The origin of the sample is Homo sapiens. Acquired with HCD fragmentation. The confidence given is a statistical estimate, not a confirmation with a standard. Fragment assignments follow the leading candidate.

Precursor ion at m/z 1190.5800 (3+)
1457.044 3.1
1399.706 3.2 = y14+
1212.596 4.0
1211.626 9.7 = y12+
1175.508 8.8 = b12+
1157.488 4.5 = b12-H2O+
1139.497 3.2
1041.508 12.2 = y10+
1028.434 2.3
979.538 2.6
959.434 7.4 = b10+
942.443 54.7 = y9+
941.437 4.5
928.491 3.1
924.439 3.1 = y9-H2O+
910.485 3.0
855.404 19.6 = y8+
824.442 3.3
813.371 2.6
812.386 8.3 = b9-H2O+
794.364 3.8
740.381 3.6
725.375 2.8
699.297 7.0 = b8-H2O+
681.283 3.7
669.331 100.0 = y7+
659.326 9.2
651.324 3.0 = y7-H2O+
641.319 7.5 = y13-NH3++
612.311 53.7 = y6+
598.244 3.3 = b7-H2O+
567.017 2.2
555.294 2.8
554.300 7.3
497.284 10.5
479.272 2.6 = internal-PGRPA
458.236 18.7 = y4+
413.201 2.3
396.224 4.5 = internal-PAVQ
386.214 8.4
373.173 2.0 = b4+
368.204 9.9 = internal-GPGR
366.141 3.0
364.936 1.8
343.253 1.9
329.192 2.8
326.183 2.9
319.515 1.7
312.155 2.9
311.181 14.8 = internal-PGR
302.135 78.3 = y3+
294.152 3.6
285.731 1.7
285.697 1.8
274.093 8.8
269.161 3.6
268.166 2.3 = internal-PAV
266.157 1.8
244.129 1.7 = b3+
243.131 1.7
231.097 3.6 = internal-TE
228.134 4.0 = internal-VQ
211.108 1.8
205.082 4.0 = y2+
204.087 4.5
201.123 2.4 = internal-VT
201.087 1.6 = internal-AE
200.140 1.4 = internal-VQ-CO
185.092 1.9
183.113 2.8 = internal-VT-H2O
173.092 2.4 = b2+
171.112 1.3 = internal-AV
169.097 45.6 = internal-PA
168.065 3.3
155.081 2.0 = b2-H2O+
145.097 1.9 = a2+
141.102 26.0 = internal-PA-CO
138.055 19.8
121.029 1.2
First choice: TAAEGEGTLESEPAVQVTEVTATSGLVSWGPGRPAD
Confidence: high, 90%
Calculated monoisotopic mass: 3568.7169 Da; Precursor error: +0.4 ppm; Backbone bonds with an ion: 15 of 35; Protein: Leucine-rich repeat and fibronectin type-III domain-containing protein 4 (LRFN4, Q6PJG9); Position in protein: 395-430; Neutral mass: 3568.718 Da